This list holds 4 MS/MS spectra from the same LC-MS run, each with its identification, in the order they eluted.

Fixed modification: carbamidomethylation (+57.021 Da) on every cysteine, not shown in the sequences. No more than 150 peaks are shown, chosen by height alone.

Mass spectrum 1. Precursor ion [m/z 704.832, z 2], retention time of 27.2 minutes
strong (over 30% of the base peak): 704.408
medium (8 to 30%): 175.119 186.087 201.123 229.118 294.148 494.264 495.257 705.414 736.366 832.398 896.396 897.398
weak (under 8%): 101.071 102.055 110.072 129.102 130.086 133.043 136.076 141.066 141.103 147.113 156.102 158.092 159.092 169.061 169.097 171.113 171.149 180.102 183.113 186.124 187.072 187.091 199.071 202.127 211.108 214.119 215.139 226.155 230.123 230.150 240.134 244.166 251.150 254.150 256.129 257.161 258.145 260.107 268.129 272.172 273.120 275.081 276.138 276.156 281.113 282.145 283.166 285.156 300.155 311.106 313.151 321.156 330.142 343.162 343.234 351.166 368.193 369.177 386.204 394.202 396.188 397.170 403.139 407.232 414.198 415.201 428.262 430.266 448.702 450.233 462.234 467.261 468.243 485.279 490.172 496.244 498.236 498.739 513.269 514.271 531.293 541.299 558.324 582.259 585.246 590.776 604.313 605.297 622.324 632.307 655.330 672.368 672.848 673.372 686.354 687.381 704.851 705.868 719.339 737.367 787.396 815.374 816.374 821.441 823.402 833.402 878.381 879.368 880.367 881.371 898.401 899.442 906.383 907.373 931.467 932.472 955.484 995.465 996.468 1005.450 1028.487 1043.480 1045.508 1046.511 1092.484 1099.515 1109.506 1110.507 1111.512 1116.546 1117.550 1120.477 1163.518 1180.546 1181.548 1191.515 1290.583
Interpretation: EVANVCNQSLM(+15.99)K (firm, 99%)
Theoretical neutral mass: 1407.6486 Da | Bonds covered: 10 of 11 | From protein: Protein VAC14 homolog (Vac14, Q80WQ2)
Peak identities: 147.113 y1, 294.148 y2, 407.232 y3, 494.264 y4, 622.324 y5, 736.366 y6, 896.396 y7, 448.702 y7 2+, 995.465 y8, 498.236 y8 2+, 1109.506 y9, 1180.546 y10, 590.776 y10 2+, 229.118 b2, 300.155 b3, 414.198 b4, 513.269 b5, 129.102 y1-H2O, 130.086 y1-NH3, 230.150 y2-CH4SO, 276.138 y2-H2O, 343.234 y3-CH4SO, 430.266 y4-CH4SO, 558.324 y5-CH4SO, 604.313 y5-H2O, 605.297 y5-NH3, 672.368 y6-CH4SO, 719.339 y6-NH3, 832.398 y7-CH4SO, 878.381 y7-H2O, 879.368 y7-NH3, 931.467 y8-CH4SO, 1045.508 y9-CH4SO, 1092.484 y9-NH3, 1116.546 y10-CH4SO, 1163.518 y10-NH3, 582.259 y10-NH3 2+, 211.108 b2-H2O, 282.145 b3-H2O, 396.188 b4-H2O, 397.170 b4-NH3, 495.257 b5-H2O, 496.244 b5-NH3, 102.055 a1, 201.123 a2, 386.204 a4, 158.092 int(AN-CO), 171.113 int(VA), 186.087 int(AN), 186.124 int(NV-CO), 214.119 int(NV), 260.107 int(VC), 275.081 int(CN), 285.156 int(VAN), 330.142 int(NQS), 403.139 int(CNQ), 490.172 int(CNQS), 101.071 immonium Q, 133.043 immonium C(cam), 187.091 int(AN) M+1, 202.127 a2 M+1, 230.123 b2 M+1, 415.201 b4 M+1, 498.739 y8 2+ M+1, 514.271 b5 M+1, 673.372 y6-CH4SO M+1, 737.367 y6 M+1, 833.402 y7-CH4SO M+1, 880.367 y7-NH3 M+1, 881.371 y7-NH3 M+2, 897.398 y7 M+1, 898.401 y7 M+2, 932.472 y8-CH4SO M+1, 996.468 y8 M+1, 1046.511 y9-CH4SO M+1, 1110.507 y9 M+1, 1111.512 y9 M+2, 1117.550 y10-CH4SO M+1, 1181.548 y10 M+1

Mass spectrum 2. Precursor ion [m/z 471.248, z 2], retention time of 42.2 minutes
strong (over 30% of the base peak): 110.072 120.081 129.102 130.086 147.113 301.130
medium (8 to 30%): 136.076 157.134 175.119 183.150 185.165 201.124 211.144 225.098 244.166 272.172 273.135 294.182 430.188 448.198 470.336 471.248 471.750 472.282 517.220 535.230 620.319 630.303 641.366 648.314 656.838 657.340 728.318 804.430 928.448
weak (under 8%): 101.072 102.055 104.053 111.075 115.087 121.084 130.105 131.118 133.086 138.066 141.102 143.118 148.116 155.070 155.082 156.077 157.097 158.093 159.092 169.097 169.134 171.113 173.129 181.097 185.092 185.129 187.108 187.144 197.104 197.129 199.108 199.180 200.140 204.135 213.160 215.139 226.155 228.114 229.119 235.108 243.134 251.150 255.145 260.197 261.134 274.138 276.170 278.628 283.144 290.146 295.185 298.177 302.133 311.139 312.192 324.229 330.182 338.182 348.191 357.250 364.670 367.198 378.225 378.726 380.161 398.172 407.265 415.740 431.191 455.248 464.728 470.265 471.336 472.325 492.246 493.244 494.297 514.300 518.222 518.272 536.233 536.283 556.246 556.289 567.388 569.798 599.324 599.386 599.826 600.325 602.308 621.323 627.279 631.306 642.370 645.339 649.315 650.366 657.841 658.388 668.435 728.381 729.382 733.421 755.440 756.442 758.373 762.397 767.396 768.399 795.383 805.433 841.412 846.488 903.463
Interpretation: HYFSLFK (firm, 99%)
Theoretical neutral mass: 940.4807 Da | Bonds covered: 6 of 6
Peak identities: 147.113 y1, 294.182 y2, 407.265 y3, 494.297 y4, 641.366 y5, 804.430 y6, 301.130 b2, 448.198 b3, 535.230 b4, 648.314 b5, 795.383 b6, 129.102 y1-H2O, 130.086 y1-NH3, 276.170 y2-H2O, 430.188 b3-H2O, 517.220 b4-H2O, 630.303 b5-H2O, 273.135 a2, 620.319 a5, 471.248 parent 2+, 173.129 int(SL-CO), 201.124 int(SL), 235.108 int(FS), 283.144 int(YF-CO), 311.139 int(YF), 330.182 int(FSL-H2O), 348.191 int(FSL), 380.161 int(YFS-H2O), 398.172 int(YFS), 110.072 immonium H, 120.081 immonium F, 136.076 immonium Y, 111.075 immonium H M+1, 121.084 immonium F M+1, 130.105 y1-H2O M+1, 148.116 y1 M+1, 274.138 a2 M+1, 295.185 y2 M+1, 302.133 b2 M+1, 431.191 b3-H2O M+1, 471.750 parent 2+ M+1, 518.222 b4-H2O M+1, 536.233 b4 M+1, 621.323 a5 M+1, 631.306 b5-H2O M+1, 642.370 y5 M+1, 649.315 b5 M+1, 805.433 y6 M+1

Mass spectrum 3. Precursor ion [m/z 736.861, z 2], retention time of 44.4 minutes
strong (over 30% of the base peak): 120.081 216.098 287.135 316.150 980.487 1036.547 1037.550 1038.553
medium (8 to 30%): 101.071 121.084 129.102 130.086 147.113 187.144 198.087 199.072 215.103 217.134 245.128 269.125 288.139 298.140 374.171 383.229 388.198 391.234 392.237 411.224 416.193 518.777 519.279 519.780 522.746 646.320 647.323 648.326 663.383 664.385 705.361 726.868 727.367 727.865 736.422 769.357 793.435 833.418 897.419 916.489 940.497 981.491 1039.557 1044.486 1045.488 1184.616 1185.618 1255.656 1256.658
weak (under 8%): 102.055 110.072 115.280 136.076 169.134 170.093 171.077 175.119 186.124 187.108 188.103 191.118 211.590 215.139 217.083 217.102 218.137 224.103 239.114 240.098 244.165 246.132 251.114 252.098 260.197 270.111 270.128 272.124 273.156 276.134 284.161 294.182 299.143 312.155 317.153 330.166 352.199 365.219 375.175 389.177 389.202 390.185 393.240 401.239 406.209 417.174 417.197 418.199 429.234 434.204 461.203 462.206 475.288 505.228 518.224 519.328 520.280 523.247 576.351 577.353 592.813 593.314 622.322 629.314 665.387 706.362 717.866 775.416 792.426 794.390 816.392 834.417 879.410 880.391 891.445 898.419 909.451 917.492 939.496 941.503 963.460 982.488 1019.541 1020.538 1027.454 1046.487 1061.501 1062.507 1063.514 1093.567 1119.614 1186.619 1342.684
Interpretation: VDTIFQM(+15.99)M(+15.99)NTLK (firm, 99%)
Theoretical neutral mass: 1471.7051 Da | Bonds covered: 9 of 11 | From protein: Caspase-1 (Casp1, P29452)
Peak identities: 147.113 y1, 260.197 y2, 475.288 y4, 622.322 y5, 769.357 y6, 897.419 y7, 1044.486 y8, 522.746 y8 2+, 215.103 b2, 316.150 b3, 429.234 b4, 129.102 y1-H2O, 130.086 y1-NH3, 705.361 y6-CH4SO, 833.418 y7-CH4SO, 879.410 y7-H2O, 880.391 y7-NH3, 980.487 y8-CH4SO, 1027.454 y8-NH3, 1093.567 y9-CH4SO, 298.140 b3-H2O, 411.224 b4-H2O, 187.108 a2, 401.239 a4, 312.155 int(DTI-H2O), 330.166 int(DTI), 101.071 immonium Q, 120.081 immonium F, 121.084 immonium F M+1, 299.143 b3-H2O M+1, 317.153 b3 M+1, 523.247 y8 2+ M+1, 706.362 y6-CH4SO M+1, 834.417 y7-CH4SO M+1, 898.419 y7 M+1, 981.491 y8-CH4SO M+1, 982.488 y8-CH4SO M+2, 1045.488 y8 M+1, 1046.487 y8 M+2
Further peaks fit a co-eluting peptide: QSAFPFESGKPFK, charge 2, m/z 735.37; its peaks: 216.098 b2, 287.135 b3, 294.182 y2, 391.234 y3, 434.204 b4, 519.328 y4, 576.351 y5, 663.383 y6, 792.426 y7, 939.496 y8, 1036.547 y9

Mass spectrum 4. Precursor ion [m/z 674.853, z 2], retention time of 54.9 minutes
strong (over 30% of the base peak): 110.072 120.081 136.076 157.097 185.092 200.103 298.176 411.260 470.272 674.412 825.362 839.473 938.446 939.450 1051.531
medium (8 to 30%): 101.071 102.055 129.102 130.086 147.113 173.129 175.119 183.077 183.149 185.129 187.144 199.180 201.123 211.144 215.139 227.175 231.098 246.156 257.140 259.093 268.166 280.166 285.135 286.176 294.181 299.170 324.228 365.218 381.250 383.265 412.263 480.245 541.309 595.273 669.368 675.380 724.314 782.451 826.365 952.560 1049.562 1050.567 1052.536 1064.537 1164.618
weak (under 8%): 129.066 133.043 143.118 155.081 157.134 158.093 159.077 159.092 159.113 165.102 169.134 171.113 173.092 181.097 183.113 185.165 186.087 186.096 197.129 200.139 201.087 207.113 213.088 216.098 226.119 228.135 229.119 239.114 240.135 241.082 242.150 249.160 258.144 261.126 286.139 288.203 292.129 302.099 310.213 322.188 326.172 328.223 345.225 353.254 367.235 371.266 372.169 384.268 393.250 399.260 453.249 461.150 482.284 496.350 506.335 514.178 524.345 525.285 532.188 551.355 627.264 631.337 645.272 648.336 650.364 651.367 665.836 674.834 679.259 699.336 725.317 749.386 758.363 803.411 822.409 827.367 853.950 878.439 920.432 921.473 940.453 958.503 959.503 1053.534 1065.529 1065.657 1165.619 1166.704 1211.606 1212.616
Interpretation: SPLLITEDDAFK (firm, 99%)
Theoretical neutral mass: 1347.6922 Da | Bonds covered: 11 of 11 | From protein: Switch-associated protein 70 (Swap70, Q6A028)
Peak identities: 147.113 y1, 294.181 y2, 365.218 y3, 480.245 y4, 595.273 y5, 724.314 y6, 825.362 y7, 938.446 y8, 1051.531 y9, 1164.618 y10, 631.337 y11 2+, 185.092 b2, 298.176 b3, 411.260 b4, 524.345 b5, 129.102 y1-H2O, 130.086 y1-NH3, 920.432 y8-H2O, 280.166 b3-H2O, 393.250 b4-H2O, 506.335 b5-H2O, 157.097 a2, 383.265 a4, 496.350 a5, 302.099 int(DDA), 310.213 int(LIT-H2O), 324.228 int(PLL), 328.223 int(LIT), 461.150 int(TEDD), 102.055 immonium E, 120.081 immonium F, 384.268 a4 M+1, 412.263 b4 M+1, 725.317 y6 M+1, 826.365 y7 M+1, 827.367 y7 M+2, 939.450 y8 M+1, 940.453 y8 M+2, 1052.536 y9 M+1, 1053.534 y9 M+2, 1165.619 y10 M+1

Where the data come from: Organism of origin: Mus musculus. The study maps proteins near the Toxoplasma gondii parasitophorous vacuole membrane in infected mouse bone marrow-derived dendritic cells primed in different ways (unprimed, Pam3CSK4, IFN gamma, IFN gamma plus Pam3CSK4). Vacuole membrane regions or GBP2-positive vacuole regions were photo-biotinylated by AutoSTOMP, enriched and identified by label-free proteomics. Only one run is deposited here. Proteolysis was carried out with trypsin. The fragmentation method was HCD, and the measurements were made on Q Exactive HF.